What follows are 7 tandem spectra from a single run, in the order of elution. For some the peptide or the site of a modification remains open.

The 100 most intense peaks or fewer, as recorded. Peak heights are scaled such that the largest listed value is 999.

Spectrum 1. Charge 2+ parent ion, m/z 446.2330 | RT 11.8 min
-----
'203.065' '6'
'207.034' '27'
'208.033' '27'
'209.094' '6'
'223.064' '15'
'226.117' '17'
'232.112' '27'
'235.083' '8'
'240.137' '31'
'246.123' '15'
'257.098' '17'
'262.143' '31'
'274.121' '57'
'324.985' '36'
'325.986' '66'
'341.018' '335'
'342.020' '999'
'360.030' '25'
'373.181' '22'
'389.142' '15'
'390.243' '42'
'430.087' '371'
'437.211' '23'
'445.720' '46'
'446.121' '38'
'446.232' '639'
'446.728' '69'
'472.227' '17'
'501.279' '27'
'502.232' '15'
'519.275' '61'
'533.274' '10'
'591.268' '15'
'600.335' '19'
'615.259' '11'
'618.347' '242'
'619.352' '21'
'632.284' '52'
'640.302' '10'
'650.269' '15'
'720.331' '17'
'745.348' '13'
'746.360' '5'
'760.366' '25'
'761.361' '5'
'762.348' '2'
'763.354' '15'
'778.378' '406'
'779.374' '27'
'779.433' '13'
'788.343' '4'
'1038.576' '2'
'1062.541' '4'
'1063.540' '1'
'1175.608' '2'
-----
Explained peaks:
precursor^2+ 446.232
y6 778.378
y5 618.347
y4 519.275
b2 274.121
y2 262.143
y6-H2O 760.366
b6^2+ 373.181
y5 iso1 619.352
y5-H2O 600.335
a2 246.123
b4 502.232
b6 745.348
Candidates: {"IC[Carbamidomethyl]VEKDK": "probable, 95%"}
Error: -1.9 ppm

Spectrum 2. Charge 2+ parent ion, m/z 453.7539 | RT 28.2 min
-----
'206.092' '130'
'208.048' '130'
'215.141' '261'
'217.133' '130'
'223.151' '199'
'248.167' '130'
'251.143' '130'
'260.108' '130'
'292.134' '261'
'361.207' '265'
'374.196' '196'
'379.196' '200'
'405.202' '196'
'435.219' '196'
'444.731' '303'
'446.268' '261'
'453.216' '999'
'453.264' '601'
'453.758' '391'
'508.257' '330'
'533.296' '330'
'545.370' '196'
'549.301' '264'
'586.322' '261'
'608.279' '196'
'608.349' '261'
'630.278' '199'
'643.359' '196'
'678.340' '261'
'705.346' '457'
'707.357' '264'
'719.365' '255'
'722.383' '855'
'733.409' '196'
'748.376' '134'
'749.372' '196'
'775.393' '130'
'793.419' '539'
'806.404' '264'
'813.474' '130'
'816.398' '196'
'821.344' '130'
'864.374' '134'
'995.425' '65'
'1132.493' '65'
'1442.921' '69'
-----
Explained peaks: nothing assigned
Candidates: unknown

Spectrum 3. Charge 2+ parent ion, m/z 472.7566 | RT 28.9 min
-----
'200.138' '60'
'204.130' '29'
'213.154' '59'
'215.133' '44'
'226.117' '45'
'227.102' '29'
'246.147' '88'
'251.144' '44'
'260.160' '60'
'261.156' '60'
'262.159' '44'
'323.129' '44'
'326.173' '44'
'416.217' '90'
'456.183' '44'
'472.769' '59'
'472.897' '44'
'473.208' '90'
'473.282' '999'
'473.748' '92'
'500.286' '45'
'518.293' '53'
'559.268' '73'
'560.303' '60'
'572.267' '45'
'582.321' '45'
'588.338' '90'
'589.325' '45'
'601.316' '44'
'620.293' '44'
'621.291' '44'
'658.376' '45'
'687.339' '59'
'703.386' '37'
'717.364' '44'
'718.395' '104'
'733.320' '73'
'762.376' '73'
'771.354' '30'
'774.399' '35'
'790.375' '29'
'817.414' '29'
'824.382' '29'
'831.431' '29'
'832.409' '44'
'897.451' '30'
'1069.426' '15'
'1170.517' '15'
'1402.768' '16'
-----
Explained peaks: nothing assigned
Candidates: unidentified

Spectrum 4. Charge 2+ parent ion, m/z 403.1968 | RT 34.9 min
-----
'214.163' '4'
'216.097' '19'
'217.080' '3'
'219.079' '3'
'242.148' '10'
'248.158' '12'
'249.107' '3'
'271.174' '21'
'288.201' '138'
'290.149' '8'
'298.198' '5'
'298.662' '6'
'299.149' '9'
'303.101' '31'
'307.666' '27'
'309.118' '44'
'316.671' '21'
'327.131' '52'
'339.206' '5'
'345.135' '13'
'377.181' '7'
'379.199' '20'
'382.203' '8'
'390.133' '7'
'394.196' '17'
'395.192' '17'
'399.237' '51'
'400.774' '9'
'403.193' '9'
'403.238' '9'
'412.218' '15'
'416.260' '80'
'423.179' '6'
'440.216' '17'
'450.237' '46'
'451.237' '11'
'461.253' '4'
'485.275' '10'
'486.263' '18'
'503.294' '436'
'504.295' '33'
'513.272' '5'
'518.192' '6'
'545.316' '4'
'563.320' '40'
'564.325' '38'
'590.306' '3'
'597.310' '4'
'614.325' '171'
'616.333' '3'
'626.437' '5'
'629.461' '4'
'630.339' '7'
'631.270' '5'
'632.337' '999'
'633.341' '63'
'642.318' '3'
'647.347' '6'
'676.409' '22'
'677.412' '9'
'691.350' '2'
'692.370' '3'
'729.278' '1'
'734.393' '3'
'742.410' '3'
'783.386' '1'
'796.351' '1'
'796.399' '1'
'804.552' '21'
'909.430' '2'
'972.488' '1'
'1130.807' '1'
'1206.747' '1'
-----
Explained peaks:
y7 632.337
y6 503.294
y7-H2O 614.325
y7 iso1 633.341
y6 iso1 504.295
b2 303.101
y7-H2O^2+ 307.666
y7^2+ 316.671
y6-NH3 486.263
precursor-H2O^2+ 394.196
Candidates: {"[Acetyl]-MEGGGGKK": "possible, 45%", "other": "possible, 55%"}

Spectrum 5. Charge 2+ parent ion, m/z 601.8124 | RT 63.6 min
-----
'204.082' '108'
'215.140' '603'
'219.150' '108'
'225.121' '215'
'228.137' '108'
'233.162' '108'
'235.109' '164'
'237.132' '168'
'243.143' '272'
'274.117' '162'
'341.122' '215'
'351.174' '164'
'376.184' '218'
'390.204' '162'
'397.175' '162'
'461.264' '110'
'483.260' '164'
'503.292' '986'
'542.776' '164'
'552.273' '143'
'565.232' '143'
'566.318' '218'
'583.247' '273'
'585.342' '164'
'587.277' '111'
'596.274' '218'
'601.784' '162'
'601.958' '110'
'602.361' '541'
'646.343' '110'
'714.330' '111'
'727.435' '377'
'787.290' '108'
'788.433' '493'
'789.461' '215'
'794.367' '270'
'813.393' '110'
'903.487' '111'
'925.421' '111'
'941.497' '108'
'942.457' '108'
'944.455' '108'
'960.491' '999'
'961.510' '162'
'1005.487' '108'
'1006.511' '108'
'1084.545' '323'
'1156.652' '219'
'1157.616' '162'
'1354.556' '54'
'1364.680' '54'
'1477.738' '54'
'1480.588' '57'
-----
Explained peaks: nothing assigned
Candidates: none found

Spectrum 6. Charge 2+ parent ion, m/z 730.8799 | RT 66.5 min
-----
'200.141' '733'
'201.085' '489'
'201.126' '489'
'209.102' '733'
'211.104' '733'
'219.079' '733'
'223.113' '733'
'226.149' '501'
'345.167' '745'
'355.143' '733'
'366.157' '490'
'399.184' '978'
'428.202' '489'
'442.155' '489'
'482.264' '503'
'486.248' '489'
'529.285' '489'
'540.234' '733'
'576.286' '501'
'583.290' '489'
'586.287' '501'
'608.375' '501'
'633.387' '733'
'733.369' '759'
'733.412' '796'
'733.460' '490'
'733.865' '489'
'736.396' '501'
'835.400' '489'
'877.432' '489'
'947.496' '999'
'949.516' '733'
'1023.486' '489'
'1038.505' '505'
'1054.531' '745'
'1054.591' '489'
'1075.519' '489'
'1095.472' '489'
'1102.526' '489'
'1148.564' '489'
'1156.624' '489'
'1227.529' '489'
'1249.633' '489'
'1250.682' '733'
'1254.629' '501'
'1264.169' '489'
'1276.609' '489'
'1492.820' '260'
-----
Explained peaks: nothing assigned
Candidates: unidentified

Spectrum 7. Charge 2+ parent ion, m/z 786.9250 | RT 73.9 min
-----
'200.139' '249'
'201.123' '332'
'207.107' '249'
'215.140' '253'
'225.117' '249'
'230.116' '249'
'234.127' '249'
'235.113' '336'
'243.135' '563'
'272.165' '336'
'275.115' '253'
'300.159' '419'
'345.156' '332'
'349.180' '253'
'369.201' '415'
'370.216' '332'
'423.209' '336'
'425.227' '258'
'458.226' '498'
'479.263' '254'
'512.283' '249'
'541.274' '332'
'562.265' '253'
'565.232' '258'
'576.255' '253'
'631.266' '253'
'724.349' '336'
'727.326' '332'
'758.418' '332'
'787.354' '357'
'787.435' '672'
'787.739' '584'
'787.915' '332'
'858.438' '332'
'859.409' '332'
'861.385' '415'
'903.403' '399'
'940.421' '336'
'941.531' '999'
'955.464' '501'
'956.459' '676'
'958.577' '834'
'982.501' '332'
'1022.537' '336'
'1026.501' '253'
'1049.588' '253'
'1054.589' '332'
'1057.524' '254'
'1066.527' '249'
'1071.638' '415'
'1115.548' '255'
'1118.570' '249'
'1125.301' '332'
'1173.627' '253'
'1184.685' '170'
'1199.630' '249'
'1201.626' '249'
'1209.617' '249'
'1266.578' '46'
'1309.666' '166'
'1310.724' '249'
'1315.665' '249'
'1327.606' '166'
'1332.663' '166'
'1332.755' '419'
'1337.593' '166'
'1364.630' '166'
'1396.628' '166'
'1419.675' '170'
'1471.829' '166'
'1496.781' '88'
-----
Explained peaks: nothing assigned
Candidates: unknown

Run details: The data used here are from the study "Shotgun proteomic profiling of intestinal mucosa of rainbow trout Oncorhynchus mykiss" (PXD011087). In terms of species, the sample is from Oncorhynchus mykiss. Experimental condition: material: posterior intestinal mucosa; treatment: Yersinia ruckeri biotype 1 (CSF007-82) bath exposure; time: 3 days post exposure; extract: FASP tryptic digest. enzyme=trypsin. Mass spectrometer used: TripleTOF 5600.